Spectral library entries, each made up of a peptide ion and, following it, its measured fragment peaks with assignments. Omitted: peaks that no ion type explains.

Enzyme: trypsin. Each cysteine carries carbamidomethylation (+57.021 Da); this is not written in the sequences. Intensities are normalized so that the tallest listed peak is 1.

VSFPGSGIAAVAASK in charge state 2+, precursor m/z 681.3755
  120.081 1.00 = imm F
  129.102 0.20 = y1-H2O
  130.086 0.05 = y1-NH3
  143.118 0.04 = int. GI-CO
  147.113 0.12 = y1
  155.081 0.11 = int. PG
  159.112 0.05 = a2
  169.097 0.05 = b2-H2O
  171.114 0.02 = int. GI
  187.108 0.13 = b2
  217.134 0.05 = int. FP-CO
  234.145 0.07 = y2
  242.112 0.06 = int. PGS
  242.151 0.02 = int. GIA
  245.127 0.02 = int. FP
  299.134 0.05 = int. PGSG
  305.180 0.06 = y3
  316.165 0.18 = b3-H2O
  376.220 0.10 = y4
  412.219 0.06 = int. PGSGI
  475.284 0.06 = y5
  483.256 0.05 = int. PGSGIA
  505.783 0.15 = y12-H2O++
  514.790 1.00 = y12++
  546.323 0.06 = y6
  588.326 0.24 = y13++
  617.361 0.19 = y7
  730.441 0.05 = y8
  787.470 0.12 = y9
  874.502 0.13 = y10
  931.519 0.25 = y11
  1010.557 0.02 = y12-H2O
  1028.573 0.63 = y12
Match confidence: 99%

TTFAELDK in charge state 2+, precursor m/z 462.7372
  74.061 0.54 = a1
  84.045 0.11 = imm E-H2O
  84.081 0.27 = imm K-NH3
  86.097 0.89 = imm L/I
  88.040 0.12 = imm D
  102.055 0.05 = imm E
  120.081 0.60 = imm F
  129.102 0.34 = y1-H2O
  130.086 0.77 = y1-NH3
  147.113 0.28 = y1
  175.107 1.00 = a2
  185.092 0.20 = b2-H2O
  191.118 0.07 = int. FA-CO
  201.087 0.08 = int. AE
  203.102 0.66 = b2
  219.112 0.18 = int. FA
  221.127 0.15 = int. TF-CO
  244.129 0.06 = y2-H2O
  249.122 0.06 = int. TF
  262.139 0.30 = y2
  332.160 0.07 = b3-H2O
  348.155 0.22 = int. FAE
  361.688 0.05 = y6++
  375.224 0.22 = y3
  486.252 0.05 = y4-H2O
  504.265 0.21 = y4
  575.302 0.50 = y5
  722.371 0.82 = y6
  823.417 0.07 = y7
Match confidence: 99%

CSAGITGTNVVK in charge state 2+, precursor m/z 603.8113
  84.081 0.14 = imm K-NH3
  86.097 0.27 = imm L/I
  101.071 0.10 = int. AG-CO
  129.066 0.10 = int. AG
  129.102 0.52 = y1-H2O
  130.086 0.09 = y1-NH3
  133.043 0.53 = a1
  147.113 0.23 = y1
  171.112 0.04 = int. GI
  215.139 0.04 = int. IT
  216.098 0.04 = int. TN
  220.075 0.49 = a2
  230.059 0.19 = b2-H2O
  246.180 0.12 = y2
  248.070 0.50 = b2
  301.096 0.40 = b3-H2O
  319.106 0.45 = b3
  345.249 0.04 = y3
  358.117 0.04 = b4-H2O
  376.128 0.40 = b4
  459.294 0.04 = y4
  594.806 0.09 = p-H2O++
  617.361 0.32 = y6
  718.409 1.00 = y7
  831.495 0.18 = y8
  888.515 0.64 = y9
  959.552 0.52 = y10
  1046.589 0.13 = y11
Match confidence: 99%

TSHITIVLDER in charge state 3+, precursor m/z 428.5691
  110.071 0.13 = imm H
  158.093 0.08 = y1-NH3
  175.119 0.38 = y1
  304.160 1.00 = y2
  326.144 0.16 = b3
  419.183 0.47 = y3
  439.230 0.16 = b4
  522.267 0.34 = b5-H2O
  532.270 0.67 = y4
  540.278 0.29 = b5
  546.287 0.10 = b10-H2O++
  631.341 0.25 = y5
  635.350 0.31 = b6-H2O
  653.359 0.17 = b6
  752.428 0.08 = b7
Match confidence: 99%

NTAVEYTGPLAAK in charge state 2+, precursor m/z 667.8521
  102.055 0.12 = imm E
  129.102 1.00 = y1-H2O
  130.087 0.19 = y1-NH3
  136.076 0.46 = imm Y
  143.082 0.09 = int. AA
  143.118 0.14 = int. AV-CO
  147.113 0.40 = y1
  171.113 0.14 = int. AV
  173.092 0.10 = int. TA
  188.102 0.18 = a2
  198.087 0.10 = b2-H2O
  199.071 0.13 = b2-NH3
  200.138 0.11 = y2-H2O
  201.123 0.13 = y2-NH3
  211.144 0.10 = int. PL
  216.097 0.77 = b2
  218.150 0.10 = y2
  256.166 0.08 = int. LAA
  259.140 0.08 = a3
  269.125 0.26 = b3-H2O
  287.134 0.34 = b3
  386.203 0.08 = b4
  499.326 0.09 = y5
  556.347 0.20 = y6
  657.395 0.17 = y7
  820.456 0.21 = y8
  949.497 0.43 = y9
  1048.562 0.27 = y10
  1119.603 0.19 = y11
Match confidence: 99%